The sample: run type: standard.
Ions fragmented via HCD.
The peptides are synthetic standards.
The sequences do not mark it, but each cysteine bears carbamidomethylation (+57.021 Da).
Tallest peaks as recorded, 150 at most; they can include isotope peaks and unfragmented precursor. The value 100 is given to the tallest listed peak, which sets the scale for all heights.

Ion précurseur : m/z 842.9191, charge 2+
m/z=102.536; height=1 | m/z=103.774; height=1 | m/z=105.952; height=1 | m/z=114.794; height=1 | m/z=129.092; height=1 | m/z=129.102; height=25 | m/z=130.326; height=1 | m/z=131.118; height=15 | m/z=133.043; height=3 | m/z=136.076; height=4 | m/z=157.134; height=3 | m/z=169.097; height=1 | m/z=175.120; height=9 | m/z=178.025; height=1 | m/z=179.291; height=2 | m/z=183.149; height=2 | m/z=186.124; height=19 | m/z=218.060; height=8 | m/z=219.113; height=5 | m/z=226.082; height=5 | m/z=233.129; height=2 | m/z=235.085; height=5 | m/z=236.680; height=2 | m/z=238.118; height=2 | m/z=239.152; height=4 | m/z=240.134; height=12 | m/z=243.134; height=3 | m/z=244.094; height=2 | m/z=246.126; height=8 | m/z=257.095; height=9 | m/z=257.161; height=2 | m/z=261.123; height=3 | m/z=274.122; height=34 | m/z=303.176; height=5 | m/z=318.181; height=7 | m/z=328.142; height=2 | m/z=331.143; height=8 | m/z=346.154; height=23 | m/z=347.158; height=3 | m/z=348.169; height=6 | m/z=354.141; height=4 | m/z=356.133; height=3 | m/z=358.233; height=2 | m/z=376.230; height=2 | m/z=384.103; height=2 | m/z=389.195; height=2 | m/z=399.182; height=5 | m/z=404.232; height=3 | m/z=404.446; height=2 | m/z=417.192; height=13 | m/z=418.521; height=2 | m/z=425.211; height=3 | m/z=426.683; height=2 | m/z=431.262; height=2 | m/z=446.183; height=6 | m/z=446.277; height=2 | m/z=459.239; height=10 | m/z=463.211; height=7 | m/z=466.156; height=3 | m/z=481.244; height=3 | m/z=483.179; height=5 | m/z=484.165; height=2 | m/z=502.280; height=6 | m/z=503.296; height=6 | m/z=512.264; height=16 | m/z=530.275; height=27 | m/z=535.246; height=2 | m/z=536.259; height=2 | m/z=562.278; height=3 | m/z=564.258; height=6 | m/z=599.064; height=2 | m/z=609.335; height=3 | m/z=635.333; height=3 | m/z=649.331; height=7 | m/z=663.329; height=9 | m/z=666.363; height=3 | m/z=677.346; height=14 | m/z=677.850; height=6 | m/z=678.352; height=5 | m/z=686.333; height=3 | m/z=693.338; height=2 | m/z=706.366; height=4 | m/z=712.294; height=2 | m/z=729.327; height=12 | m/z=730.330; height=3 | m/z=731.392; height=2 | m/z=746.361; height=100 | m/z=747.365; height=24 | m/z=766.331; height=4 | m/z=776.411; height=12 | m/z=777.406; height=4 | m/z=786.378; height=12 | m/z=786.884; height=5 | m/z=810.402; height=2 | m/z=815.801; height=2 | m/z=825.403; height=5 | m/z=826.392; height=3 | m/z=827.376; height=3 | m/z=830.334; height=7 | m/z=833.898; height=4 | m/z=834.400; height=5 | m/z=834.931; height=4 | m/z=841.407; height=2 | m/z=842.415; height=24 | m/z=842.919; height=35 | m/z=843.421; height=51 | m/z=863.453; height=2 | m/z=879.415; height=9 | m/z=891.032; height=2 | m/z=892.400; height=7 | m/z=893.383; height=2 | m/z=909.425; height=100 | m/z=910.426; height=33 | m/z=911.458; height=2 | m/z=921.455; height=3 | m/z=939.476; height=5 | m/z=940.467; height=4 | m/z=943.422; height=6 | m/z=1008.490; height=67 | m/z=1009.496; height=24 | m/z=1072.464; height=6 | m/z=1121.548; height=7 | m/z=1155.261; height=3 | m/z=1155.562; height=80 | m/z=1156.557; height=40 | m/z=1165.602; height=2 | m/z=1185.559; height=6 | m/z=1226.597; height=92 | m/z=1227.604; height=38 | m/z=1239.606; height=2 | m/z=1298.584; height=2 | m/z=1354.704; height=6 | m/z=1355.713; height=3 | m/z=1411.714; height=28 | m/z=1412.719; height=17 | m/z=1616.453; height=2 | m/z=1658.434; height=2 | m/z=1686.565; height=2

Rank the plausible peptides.
ICGKAFVYPSVCQR [near certain]

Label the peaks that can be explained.
| m/z | ion |
|---|---|
| 133.043 | immonium C(cam) |
| 136.076 | immonium Y |
| 175.120 | y1 |
| 186.124 | internal-GK |
| 218.060 | internal-CG |
| 219.113 | internal-AF |
| 233.129 | internal-YP-CO |
| 246.126 | a2 |
| 257.161 | internal-GKA |
| 261.123 | internal-YP |
| 274.122 | b2 |
| 303.176 | y2 |
| 318.181 | internal-AFV |
| 331.143 | b3 |
| 346.154 | internal-CGK |
| 347.158 | internal-CGK 13C |
| 404.232 | internal-GKAF |
| 417.192 | internal-CGKA |
| 446.183 | y3-NH3 |
| 446.277 | internal-KAFV |
| 459.239 | b4 |
| 463.211 | y3 |
| 481.244 | internal-AFVY |
| 502.280 | a5 |
| 512.264 | b5-H2O |
| 530.275 | b5 |
| 562.278 | y4 |
| 677.346 | b6 |
| 678.352 | b6 13C |
| 706.366 | y12^2+ |
| 746.361 | y6 |
| 747.365 | y6 13C |
| 776.411 | b7 |
| 786.378 | y13^2+ |
| 786.884 | y13^2+ 13C |
| 834.400 | parent-NH3^2+ |
| 842.919 | parent^2+ |
| 843.421 | parent^2+ 13C |
| 892.400 | y7-NH3 |
| 909.425 | y7 |
| 910.426 | y7 13C |
| 939.476 | b8 |
| 1008.490 | y8 |
| 1009.496 | y8 13C |
| 1155.562 | y9 |
| 1156.557 | y9 13C |
| 1226.597 | y10 |
| 1227.604 | y10 13C |
| 1354.704 | y11 |
| 1355.713 | y11 13C |
| 1411.714 | y12 |
| 1412.719 | y12 13C |

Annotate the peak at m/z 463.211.
The signal at m/z 463.211 is annotated y3: the last 3 residues (CQR), charge 1+.